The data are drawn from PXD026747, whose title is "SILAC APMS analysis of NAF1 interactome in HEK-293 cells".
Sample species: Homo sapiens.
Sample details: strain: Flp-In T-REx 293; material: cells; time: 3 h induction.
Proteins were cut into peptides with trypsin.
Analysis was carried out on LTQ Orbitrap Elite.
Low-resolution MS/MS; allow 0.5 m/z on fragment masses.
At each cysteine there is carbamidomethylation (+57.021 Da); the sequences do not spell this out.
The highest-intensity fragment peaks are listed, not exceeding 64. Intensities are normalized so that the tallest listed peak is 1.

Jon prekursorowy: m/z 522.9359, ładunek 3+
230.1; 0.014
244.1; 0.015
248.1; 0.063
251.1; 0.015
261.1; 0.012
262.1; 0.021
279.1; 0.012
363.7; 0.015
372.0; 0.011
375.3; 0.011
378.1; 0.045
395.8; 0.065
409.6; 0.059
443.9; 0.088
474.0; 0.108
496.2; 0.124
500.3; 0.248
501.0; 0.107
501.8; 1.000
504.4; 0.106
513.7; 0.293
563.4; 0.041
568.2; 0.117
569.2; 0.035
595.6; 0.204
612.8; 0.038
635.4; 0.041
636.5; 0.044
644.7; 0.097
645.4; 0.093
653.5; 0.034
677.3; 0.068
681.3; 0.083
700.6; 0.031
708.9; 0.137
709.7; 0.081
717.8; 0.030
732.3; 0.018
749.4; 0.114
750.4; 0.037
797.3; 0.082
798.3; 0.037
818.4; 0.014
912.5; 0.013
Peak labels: 635.4 y5, 749.4 y6 +N, 443.9 y7²⁺ +H, 500.3 y8²⁺ +L, 568.2 b4, 681.3 b5 +L, 818.4 b6 +H, 409.6 b6²⁺, 595.6 b9²⁺ +NQE, 644.7 b10²⁺ +V, 708.9 b11²⁺ +Q, 569.2 b4 13C, 750.4 y6 13C
Top candidate: R[Label:13C(6)]M[Oxidation]EELHNQEVQK[Label:2H(4)]
Reliability: 0.99
Chemical formula: C57[13C]6H101[2H]4N21O23S | Precursor mass error: -0.4 ppm | Matched intensity: 32% | Cleavages seen: 7 of 11 | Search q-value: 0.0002 | Protein match: Non-POU domain-containing octamer-binding protein (NONO, Q15233) | Position in protein: 325-336 | Precursor neutral mass: 1565.786 Da | Order not fixed by the main ion series: R1-E4, Q8-E9